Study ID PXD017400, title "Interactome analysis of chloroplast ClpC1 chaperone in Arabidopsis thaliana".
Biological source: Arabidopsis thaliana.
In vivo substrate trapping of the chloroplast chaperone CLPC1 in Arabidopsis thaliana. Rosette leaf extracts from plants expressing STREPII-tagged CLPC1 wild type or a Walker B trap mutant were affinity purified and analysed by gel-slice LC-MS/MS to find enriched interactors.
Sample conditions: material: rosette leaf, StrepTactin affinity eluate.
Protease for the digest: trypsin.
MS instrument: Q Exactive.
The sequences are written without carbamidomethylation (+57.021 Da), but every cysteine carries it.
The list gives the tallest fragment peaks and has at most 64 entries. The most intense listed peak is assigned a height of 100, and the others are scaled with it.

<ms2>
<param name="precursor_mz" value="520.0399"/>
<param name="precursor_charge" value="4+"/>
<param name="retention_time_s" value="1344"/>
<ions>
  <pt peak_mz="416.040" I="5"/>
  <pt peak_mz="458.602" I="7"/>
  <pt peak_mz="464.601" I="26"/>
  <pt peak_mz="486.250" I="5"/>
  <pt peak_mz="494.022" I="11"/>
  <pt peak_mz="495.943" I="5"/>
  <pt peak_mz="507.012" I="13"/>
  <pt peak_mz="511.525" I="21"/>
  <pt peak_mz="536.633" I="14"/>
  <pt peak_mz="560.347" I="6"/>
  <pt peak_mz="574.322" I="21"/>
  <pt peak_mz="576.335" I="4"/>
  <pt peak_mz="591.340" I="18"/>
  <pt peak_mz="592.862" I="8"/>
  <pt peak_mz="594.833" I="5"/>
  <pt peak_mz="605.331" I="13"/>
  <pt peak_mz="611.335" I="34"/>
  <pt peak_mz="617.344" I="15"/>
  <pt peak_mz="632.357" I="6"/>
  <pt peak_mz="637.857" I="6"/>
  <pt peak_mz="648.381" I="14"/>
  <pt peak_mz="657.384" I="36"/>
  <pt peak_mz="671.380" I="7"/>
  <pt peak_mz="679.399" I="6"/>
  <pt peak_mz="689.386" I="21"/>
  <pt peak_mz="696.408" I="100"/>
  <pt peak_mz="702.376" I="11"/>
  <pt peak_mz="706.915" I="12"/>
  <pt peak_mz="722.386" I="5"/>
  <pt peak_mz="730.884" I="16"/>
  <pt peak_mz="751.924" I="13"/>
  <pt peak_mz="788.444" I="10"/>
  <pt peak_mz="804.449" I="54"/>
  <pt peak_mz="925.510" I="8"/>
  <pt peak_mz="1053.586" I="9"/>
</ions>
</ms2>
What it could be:
1. NLELSEPIKQHVEEKVGK: 0.99
Mods: none
Theoretical neutral mass: 2076.1215 Da
Precursor error: +4.3 ppm
Intensity explained: 57%
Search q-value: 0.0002
Order not fixed by the main ion series: N1-L2, S5-E6, P7-I8, E14-K18
Annotated peaks:
560.347 → y5
689.386 → y6
788.444 → y7
925.510 → y8
1053.586 → y9
591.340 → y10²⁺
696.408 → y12²⁺
464.601 → y12³⁺
804.449 → y14²⁺
536.633 → y14³⁺
574.322 → y15³⁺
617.344 → y16³⁺
671.380 → y6-H2O
751.924 → y13-H2O²⁺